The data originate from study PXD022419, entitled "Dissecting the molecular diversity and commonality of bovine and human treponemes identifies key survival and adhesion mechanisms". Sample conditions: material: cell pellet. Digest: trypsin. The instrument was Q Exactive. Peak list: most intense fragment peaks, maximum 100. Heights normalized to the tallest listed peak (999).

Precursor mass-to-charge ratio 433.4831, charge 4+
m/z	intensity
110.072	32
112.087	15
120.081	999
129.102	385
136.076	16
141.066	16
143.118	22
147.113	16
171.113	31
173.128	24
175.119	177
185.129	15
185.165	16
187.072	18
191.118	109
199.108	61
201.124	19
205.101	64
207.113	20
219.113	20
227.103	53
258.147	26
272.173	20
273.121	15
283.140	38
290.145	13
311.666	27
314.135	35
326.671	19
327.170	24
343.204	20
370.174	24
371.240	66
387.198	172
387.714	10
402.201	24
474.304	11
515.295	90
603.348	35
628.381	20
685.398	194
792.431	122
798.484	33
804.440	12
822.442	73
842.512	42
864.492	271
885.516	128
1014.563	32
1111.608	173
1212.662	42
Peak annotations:
120.08,immonium F
685.40,y6+
175.12,y1+
1111.61,y10+
387.20,y3+
885.52,y8+
792.43,y15++
191.12,a2+
515.30,y4+
199.11,int(TP)
227.10,int(PE)
1212.66,y11+
314.14,int(PES)
798.48,y7+
1014.56,y9+
171.11,int(LG)
258.15,y4++
370.17,y3-NH3+
402.20,int(DGKT)
173.13,int(SL-CO)
143.12,int(LG-CO)
219.11,b2+
628.38,y5+
343.20,y6++
201.12,int(SL)
187.07,int(AD)
112.09,immonium R-NH3
273.12,y2-NH3+
290.15,y2+
Peptide call: FADGKTPESLGIKPDR, very strong, 99%
Modified residues: none | Molecular formula: C76H123N21O25 | Backbone bonds with an ion: 13 of 15 | Protein match: Arginine--tRNA ligase (argS, A0AAE6IVN8) | Residues: 186-201 | Residues the ladder does not order: D3-K5